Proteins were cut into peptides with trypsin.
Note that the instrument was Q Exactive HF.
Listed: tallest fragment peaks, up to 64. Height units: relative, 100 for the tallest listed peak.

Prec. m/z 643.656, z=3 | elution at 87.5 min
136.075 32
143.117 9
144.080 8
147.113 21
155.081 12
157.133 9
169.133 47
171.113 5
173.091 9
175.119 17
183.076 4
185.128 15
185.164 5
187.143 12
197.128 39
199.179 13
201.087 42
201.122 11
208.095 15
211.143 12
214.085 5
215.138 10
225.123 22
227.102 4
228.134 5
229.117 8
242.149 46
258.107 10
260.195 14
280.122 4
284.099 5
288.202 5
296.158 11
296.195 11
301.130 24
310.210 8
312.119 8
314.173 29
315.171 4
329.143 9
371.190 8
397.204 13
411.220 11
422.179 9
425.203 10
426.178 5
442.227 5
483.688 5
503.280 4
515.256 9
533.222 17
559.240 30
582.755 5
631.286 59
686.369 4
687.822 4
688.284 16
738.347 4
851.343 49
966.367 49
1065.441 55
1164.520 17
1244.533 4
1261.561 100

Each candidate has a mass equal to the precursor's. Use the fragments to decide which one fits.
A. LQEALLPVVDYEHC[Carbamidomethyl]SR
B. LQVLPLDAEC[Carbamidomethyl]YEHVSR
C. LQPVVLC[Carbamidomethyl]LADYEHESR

Chosen: A (LQEALLPVVDYEHC[Carbamidomethyl]SR). Matching the b and y ions to the spectrum gives 19 for A, 4 for B and 3 for C.

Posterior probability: 99%
Ions assigned: [(136.075, "Y immonium"), (157.133, "internal AL-CO"), (169.133, "internal PV-CO"), (173.091, "internal EA-CO"), (175.119, "y1"), (183.076, "internal EA-H2O"), (185.128, "internal AL"), (197.128, "internal PV"), (201.087, "internal EA"), (211.143, "internal LP"), (225.123, "b2-NH3"), (242.149, "b2"), (258.107, "internal QE"), (280.122, "y4 2+"), (296.158, "internal EAL-H2O"), (296.195, "internal PVV"), (310.210, "internal LPV"), (314.173, "internal EAL"), (315.171, "internal EAL isotope"), (329.143, "internal QEA"), (371.190, "b3"), (411.220, "internal PVVD"), (422.179, "y3"), (425.203, "b4-NH3"), (426.178, "y6 2+"), (442.227, "b4"), (483.688, "y7 2+"), (533.222, "y8 2+"), (559.240, "y4"), (582.755, "y9 2+"), (631.286, "y10 2+"), (687.822, "y11 2+"), (688.284, "y5"), (851.343, "y6"), (966.367, "y7"), (1065.441, "y8"), (1164.520, "y9"), (1244.533, "y10-NH3"), (1261.561, "y10")]